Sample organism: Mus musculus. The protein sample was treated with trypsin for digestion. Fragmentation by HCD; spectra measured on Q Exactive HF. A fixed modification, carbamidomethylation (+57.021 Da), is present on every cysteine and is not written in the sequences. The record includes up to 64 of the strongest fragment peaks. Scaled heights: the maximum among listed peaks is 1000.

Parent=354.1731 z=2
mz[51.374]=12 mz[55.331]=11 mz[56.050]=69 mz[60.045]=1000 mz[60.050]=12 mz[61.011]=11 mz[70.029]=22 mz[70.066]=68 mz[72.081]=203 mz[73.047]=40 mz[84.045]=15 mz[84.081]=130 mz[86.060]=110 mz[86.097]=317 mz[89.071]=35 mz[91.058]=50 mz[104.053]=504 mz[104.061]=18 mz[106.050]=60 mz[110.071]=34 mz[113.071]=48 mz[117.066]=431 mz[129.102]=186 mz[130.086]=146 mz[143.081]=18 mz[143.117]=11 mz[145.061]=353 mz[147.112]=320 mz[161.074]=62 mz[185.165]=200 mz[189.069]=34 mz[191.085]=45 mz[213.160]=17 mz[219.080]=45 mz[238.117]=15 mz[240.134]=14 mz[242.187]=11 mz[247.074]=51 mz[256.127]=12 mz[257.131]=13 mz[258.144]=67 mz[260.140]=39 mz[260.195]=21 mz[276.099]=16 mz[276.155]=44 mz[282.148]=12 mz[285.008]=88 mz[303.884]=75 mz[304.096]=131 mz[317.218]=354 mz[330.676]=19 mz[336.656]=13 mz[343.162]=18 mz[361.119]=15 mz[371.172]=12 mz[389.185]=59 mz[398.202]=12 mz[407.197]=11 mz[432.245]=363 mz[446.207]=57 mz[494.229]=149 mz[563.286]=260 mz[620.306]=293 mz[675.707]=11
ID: SGMDGLK
Reliability: 99%
PTMs: none
Theoretical neutral mass: 706.3320 Da
Error: -0.5 ppm
Matched intensity: 73%
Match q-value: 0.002
Protein: Collagen alpha-2(I) chain (Col1a2, Q01149)
Location: 189-195
Precursor neutral mass: 706.332 Da
Termini: one end was not made by the enzyme
Residues the ladder does not order: none
Marked peaks:
147.112 y(1)
260.195 y(2)
317.218 y(3)
432.245 y(4)
563.286 y(5)
282.148 y(5)(2+)
620.306 y(6)
145.061 b(2)
276.099 b(3)
129.102 y(1)-H2O
130.086 y(1)-NH3
242.187 y(2)-H2O
60.045 a(1)
117.066 a(2)
161.074 int(GM-CO)
189.069 int(GM)
219.080 int(MD-CO)
247.074 int(MD)
304.096 int(GMD)
361.119 int(GMDG)
84.081 immonium K-NH3
86.097 immonium L/I
104.053 immonium M